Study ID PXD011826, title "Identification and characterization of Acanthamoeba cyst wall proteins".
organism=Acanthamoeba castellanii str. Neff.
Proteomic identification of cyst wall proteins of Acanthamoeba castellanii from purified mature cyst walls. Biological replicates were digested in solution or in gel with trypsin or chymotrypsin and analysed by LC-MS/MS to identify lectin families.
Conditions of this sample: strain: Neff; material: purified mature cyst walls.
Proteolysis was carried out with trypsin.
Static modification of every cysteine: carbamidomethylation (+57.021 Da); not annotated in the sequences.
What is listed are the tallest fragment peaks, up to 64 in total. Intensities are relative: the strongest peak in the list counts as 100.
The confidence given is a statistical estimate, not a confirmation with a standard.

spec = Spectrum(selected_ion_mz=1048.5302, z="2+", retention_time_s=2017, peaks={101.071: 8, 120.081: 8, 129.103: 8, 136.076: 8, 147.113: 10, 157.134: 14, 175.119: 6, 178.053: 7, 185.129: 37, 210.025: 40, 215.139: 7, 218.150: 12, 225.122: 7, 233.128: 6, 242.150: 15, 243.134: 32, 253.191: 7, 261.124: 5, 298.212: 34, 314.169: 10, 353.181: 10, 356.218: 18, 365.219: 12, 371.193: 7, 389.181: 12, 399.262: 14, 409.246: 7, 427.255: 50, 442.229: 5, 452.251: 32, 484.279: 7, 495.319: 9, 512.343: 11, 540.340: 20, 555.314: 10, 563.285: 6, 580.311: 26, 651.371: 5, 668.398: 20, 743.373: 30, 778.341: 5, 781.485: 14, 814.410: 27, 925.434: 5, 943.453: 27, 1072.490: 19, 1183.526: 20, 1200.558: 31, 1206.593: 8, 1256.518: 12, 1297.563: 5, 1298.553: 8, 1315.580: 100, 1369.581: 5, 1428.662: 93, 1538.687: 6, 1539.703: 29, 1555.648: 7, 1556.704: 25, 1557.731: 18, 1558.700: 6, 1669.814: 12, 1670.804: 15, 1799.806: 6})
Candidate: ALLELQLDQEEAYQSFAK
Posterior probability: 99%
PTMs: none
Calculated monoisotopic mass: 2095.0474 Da
Matched intensity: 81%
Cleavages seen: 16 of 17
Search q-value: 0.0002
Observed mass: 2095.046 Da
Labelled peaks: 101.071: imm(Q), 120.081: imm(F), 129.103: y1-H2O, 136.076: imm(Y), 147.113: y1, 157.134: a2, 185.129: b2, 215.139: internal LE-CO, 218.150: y2, 225.122: internal LE-H2O, 242.150: internal LQ, 243.134: internal LE, 298.212: b3, 353.181: internal ELQ-H2O, 356.218: internal LLE, 365.219: y3, 371.193: internal ELQ, 399.262: a4, 409.246: b4-H2O, 427.255: b4, 452.251: y4, 484.279: internal LELQ, 512.343: a5, 540.340: b5, 563.285: y5-NH3, 580.311: y5, 651.371: b6-NH3, 668.398: b6, 743.373: y6, 781.485: b7, 814.410: y7, 925.434: y8-H2O, 943.453: y8, 1072.490: y9, 1183.526: y10-NH3, 1200.558: y10, 1297.563: y11-H2O, 1298.553: y11-NH3, 1315.580: y11, 1428.662: y12, 1539.703: y13-NH3, 1669.814: y14, 1670.804: y14 13C